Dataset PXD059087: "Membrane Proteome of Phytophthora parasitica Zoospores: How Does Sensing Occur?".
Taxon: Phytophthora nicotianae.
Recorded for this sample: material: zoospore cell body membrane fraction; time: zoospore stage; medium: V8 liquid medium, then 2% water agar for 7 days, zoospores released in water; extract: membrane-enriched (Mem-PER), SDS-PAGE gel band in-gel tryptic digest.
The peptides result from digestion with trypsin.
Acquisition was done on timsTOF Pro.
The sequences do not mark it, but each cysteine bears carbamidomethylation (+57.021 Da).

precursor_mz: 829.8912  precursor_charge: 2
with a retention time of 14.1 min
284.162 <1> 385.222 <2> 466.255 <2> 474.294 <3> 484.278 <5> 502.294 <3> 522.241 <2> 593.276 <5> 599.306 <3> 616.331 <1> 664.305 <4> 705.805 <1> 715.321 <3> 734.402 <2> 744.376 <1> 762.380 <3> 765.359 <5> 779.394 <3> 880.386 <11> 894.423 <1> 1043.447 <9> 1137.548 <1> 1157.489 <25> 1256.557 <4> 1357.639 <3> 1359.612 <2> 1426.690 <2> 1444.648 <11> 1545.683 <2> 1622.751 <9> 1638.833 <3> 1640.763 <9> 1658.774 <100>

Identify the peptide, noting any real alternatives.
LTSTVNYDTAANTCK
Assignment confidence: confident, 99%

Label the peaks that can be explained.
284.162 is b3-18, 474.294 is a5, 484.278 is b5-18, 502.294 is b5, 522.241 is y4, 593.276 is y5, 599.306 is b6-17, 616.331 is b6, 664.305 is y6, 762.380 is b7-17, 765.359 is y7, 779.394 is b7, 880.386 is y8, 894.423 is b8, 1043.447 is y9, 1137.548 is b11, 1157.489 is y10, 1256.557 is y11, 1444.648 is y13, 1545.683 is y14, 1658.774 is precursor

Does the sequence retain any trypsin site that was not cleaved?
Zero.

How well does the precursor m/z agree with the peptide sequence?
The calculated value is m/z 829.8882, and the resulting error is +3.7 ppm.

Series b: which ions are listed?
b5, b6, b7, b8 and b11.